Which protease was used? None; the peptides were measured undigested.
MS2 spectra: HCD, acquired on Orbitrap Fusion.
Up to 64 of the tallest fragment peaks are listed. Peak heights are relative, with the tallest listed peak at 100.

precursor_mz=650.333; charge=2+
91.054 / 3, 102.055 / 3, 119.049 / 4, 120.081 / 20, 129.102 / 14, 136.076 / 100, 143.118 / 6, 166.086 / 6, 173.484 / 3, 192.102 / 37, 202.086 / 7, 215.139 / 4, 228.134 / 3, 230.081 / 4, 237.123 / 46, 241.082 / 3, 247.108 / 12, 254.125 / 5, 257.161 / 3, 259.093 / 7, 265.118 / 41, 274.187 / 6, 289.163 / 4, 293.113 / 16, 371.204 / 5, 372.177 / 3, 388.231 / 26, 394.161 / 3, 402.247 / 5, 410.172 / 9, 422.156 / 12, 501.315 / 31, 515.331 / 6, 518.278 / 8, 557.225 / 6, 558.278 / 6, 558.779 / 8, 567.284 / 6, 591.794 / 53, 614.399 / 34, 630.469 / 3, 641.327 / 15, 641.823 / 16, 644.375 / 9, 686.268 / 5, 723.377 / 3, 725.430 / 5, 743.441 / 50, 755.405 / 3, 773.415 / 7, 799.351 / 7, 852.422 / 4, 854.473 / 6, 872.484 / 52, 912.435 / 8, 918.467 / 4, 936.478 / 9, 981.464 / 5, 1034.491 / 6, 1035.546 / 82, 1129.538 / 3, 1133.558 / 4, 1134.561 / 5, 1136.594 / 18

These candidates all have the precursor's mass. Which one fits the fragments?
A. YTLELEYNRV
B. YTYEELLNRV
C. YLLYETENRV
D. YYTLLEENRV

The answer is B. How many b and y ions match? 8 for A, 15 for B, 5 for C and 6 for D.

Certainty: 99%
Ion assignments: imm(Y) 136.076, y8+ 1035.546, b9++ 591.794, y7+ 872.484, y6+ 743.441, a2+ 237.123, b2+ 265.118, y5+ 614.399, y4+ 501.315, y3+ 388.231, y9+ 1136.594, internal-YE 293.113, p-NH3++ 641.823, p-H2O++ 641.327, b2-H2O+ 247.108, internal-YEE 422.156, b3-H2O+ 410.172, y8++ 518.278, b7+ 912.435, b6+ 799.351, internal-EE 259.093, b4+ 557.225, y2+ 274.187, y7-H2O+ 854.473, b5+ 686.268, y3-NH3+ 371.204, y6-H2O+ 725.430, internal-TYE 394.161, internal-EEL 372.177, y2-NH3+ 257.161, imm(E) 102.055, internal-LN 228.134, internal-EE-H2O 241.082